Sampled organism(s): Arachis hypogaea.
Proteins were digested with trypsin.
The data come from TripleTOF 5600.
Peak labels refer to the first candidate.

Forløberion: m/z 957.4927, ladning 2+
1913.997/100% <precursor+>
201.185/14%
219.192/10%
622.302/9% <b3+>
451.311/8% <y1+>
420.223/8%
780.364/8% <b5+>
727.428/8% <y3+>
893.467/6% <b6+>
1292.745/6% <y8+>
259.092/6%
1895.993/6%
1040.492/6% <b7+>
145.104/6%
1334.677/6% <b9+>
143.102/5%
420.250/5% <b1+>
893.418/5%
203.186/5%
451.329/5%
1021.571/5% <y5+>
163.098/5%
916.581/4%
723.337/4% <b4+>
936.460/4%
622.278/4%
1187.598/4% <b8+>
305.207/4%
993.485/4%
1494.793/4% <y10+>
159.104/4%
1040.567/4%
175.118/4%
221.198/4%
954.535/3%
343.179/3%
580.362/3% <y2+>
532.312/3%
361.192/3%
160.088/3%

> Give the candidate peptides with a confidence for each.
[iTRAQ8plex]-DSDTGLFFFEK[iTRAQ8plex] 99%

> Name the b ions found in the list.
b1, b3, b4, b5, b6, b7, b8 and b9.

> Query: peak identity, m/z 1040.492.
m/z: 1040.492 | Ion: b7+ | Description: the first 7 residues (DSDTGLF), charge 1+

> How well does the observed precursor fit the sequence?
Calculated m/z: 957.5089; error: -16.9 ppm.

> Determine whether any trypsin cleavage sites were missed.
None were missed.